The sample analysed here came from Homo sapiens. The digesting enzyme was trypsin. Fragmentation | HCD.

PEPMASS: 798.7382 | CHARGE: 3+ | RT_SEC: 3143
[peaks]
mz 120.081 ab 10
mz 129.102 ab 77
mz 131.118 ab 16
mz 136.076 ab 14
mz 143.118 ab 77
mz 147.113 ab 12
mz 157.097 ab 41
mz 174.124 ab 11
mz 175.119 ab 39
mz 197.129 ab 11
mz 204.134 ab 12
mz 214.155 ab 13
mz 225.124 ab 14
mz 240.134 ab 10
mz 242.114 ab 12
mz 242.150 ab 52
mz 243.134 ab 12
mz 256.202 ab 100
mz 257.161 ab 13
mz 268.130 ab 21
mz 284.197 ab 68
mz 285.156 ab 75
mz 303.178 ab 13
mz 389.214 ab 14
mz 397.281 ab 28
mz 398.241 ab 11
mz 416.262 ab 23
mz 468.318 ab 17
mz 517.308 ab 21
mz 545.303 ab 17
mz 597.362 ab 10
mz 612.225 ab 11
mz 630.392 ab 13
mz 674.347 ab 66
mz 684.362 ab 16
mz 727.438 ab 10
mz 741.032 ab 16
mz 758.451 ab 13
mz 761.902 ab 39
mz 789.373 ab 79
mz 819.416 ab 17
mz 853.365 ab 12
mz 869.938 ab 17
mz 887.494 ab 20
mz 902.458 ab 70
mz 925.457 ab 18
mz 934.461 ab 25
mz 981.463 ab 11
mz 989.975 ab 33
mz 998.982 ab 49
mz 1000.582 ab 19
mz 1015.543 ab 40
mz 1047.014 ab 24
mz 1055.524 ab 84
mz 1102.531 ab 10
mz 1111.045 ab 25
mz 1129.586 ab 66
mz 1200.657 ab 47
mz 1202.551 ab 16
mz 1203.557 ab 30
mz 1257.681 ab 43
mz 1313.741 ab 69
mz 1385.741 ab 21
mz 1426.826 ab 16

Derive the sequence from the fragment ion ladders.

With a charge of 3+, the precursor at m/z 798.7382 amounts to 2393.193 Da as a neutral molecule.

y series read C-terminus first; origin at water plus a proton (19.018):
y1 175.119: +156.101 = R
y2 303.178: +128.059 = Q
y3 416.262: +113.084 = L/I
y4 545.303: +129.041 = E
y5 674.347: +129.044 = E
y6 789.373: +115.026 = D
y7 902.458: +113.085 = L/I
y8 1015.543: +113.085 = L/I
y9 1129.586: +114.043 = N
y10 1257.681: +128.095 = K
y11 1385.741: +128.060 = Q
End of the y ladder to MH+: 1008.46 = an open gap

b ladder, read from the N-terminal end, beginning with a proton (1.007):
b? 157.097: +156.090 = a gap that may be R, or G + V (this step gives no order)
b? 285.156: +128.059 = Q
b? 398.241: +113.085 = L/I

Between the cleavages of b 398.241 and y 1385.741, by the precursor mass: 611.23 = an open gap

Result: <gap 156.090>QL<gap 611.23>QKNLLDEELQR, incomplete where a mass is shown. L = Leu or Ile.

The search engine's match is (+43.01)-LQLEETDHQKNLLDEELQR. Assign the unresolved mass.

(+43.01)-L accounts for the 156.090 gap (calc. 156.090).
EETDH accounts for the 611.23 gap (calc. 611.219).
The peptide's calculated mass is 2393.182 Da.

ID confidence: 0.99
Labelled peaks: 175.12 (y1); 303.18 (y2); 416.26 (y3); 545.30 (y4); 674.35 (y5); 789.37 (y6); 902.46 (y7); 1015.54 (y8); 1129.59 (y9); 1257.68 (y10); 1385.74 (y11); 761.90 (y12^2); 819.42 (y13^2); 869.94 (y14^2); 934.46 (y15^2); 998.98 (y16^2); 1055.52 (y17^2); 157.10 (b1); 285.16 (b2); 398.24 (b3); 925.46 (b15^2); 989.98 (b16^2); 684.36 (y11-H2O^2); 1047.01 (y17-NH3^2); 1111.05 (y18-NH3^2); 268.13 (b2-NH3); 981.46 (b16-NH3^2); 129.10 (a1); 257.16 (a2); 214.16 (int QL-CO); 225.12 (int LE-H2O); 242.15 (int QL); 243.13 (int LE)